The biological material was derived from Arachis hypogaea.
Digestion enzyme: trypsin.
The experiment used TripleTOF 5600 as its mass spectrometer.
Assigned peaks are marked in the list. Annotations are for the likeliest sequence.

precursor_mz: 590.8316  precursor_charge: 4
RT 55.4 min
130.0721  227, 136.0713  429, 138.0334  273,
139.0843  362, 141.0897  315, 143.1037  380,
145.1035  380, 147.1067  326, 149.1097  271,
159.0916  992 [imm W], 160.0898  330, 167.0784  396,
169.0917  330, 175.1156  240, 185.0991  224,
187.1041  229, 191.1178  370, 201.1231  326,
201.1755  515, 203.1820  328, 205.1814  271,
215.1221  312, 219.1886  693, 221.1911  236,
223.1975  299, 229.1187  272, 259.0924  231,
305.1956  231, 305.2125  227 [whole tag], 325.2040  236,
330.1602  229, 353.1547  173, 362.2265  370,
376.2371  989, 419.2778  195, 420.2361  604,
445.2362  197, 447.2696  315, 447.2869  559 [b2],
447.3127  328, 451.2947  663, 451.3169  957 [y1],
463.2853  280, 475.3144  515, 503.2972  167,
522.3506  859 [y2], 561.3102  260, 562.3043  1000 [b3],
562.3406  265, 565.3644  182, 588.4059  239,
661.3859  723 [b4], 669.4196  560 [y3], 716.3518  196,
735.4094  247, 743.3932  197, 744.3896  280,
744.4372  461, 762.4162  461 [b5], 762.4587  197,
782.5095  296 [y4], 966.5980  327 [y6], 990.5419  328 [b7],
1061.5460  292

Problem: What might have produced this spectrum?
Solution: [iTRAQ8plex]-AAN[Deamidated]VTVEAFWPSLFAK[iTRAQ8plex]
Confidence: 99%

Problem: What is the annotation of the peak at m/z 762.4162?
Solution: m/z 762.4162, ion b5, the first 5 residues (AANVT), charge 1+.